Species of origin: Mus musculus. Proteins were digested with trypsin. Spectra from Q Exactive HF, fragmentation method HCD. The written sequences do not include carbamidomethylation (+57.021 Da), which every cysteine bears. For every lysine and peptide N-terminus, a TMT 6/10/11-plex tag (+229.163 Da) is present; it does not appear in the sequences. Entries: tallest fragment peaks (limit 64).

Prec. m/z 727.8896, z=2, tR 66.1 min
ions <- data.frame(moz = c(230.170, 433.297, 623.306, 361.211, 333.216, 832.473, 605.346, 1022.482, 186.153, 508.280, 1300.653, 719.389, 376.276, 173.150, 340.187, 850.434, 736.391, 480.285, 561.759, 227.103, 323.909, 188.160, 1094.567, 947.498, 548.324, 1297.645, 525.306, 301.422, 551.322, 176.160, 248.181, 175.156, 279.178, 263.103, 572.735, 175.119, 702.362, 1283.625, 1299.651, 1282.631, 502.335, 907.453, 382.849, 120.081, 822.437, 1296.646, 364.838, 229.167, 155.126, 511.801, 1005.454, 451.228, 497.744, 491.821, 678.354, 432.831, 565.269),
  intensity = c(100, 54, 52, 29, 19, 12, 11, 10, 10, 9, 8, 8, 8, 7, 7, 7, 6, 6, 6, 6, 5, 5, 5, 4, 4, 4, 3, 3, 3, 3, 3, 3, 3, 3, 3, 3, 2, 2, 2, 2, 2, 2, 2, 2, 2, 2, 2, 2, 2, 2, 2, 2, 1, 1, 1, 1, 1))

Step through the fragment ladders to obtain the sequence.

For precursor m/z 727.8896 and charge 2+: neutral mass 1453.765 Da.

The y ladder begins at 19.018 (water plus a proton) and is read from the C-terminus:
y1 376.276: +357.258 = K(+229.16)
y2 433.297: +57.021 = G
y3 548.324: +115.027 = D
y4 605.346: +57.022 = G
y5 719.389: +114.043 = N
y6 832.473: +113.084 = L/I
y7 947.498: +115.025 = D
y8 1094.567: +147.069 = F
MH+ exceeds the last y ion by 360.20, corresponding to M with the terminal +229.16

b ions read from the N-terminal end; the starting point is a proton (1.007):
b1 361.211: +360.204 = M with the terminal +229.16
b2 508.280: +147.069 = F
b3 623.306: +115.026 = D
b4 736.391: +113.085 = L/I
b5 850.434: +114.043 = N
b6 907.453: +57.019 = G
b7 1022.482: +115.029 = D
From the last b ion up to MH+ less water: 414.28 = maybe G + K(+229.16); order not shown

The matched sequence, MFDLNGDGK, has a theoretical mass of 1453.764 Da. Telling L from I takes more than these masses.

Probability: 99%
Fragment annotation: immonium F at 120.081, whole tag at 230.170, FD internal at 263.103, a1 at 333.216, b1 at 361.211, y1 at 376.276, y2 at 433.297, a2 at 480.285, b2 at 508.280, y3 at 548.324, y4 at 605.346, b3 at 623.306, y5-17 at 702.362, y5 at 719.389, b4 at 736.391, a5 at 822.437, y6 at 832.473, b5 at 850.434, b6 at 907.453, y7 at 947.498, b7-17 at 1005.454, b7 at 1022.482, y8 at 1094.567